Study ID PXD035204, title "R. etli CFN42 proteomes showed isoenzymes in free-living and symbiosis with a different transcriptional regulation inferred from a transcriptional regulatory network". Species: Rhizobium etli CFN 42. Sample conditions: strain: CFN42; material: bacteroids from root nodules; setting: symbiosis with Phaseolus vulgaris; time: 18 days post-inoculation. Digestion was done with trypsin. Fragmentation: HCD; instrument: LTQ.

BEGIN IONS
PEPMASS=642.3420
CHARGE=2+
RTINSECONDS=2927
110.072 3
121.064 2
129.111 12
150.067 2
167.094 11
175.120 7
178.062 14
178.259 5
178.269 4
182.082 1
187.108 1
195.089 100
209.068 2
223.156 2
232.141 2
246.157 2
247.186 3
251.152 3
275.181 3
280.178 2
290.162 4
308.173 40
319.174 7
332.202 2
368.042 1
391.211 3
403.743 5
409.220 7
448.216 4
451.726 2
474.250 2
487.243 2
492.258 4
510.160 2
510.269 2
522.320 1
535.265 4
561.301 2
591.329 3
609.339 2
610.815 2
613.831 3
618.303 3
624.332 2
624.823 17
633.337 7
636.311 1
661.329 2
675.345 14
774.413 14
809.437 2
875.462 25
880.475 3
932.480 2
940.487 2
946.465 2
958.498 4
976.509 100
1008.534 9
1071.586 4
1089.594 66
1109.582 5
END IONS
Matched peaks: imm H at 110.072, a2 at 167.094, y1 at 175.120, b2 at 195.089, int HI-28 at 223.156, y2 at 232.141, int HI at 251.152, a3 at 280.178, b3-18 at 290.162, b3 at 308.173, y3 at 319.174, b4-18 at 391.211, b4 at 409.220, y4 at 448.216, b9-18(2+) at 474.250, b5-18 at 492.258, b5 at 510.269, y5 at 561.301, b6-18 at 591.329, b6 at 609.339, y11(2+) at 613.831, prec-18(2+) at 633.337, y6 at 675.345, y7 at 774.413, y8 at 875.462, y9-18 at 958.498, y9 at 976.509, y10-18 at 1071.586, y10 at 1089.594
Suggested sequence: GHITTVNLESGR (high)
Modified residues: none; Monoisotopic mass: 1282.6630 Da; Mass error: +5.0 ppm; Intensity explained: 79%; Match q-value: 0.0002; Species: Rhizobium etli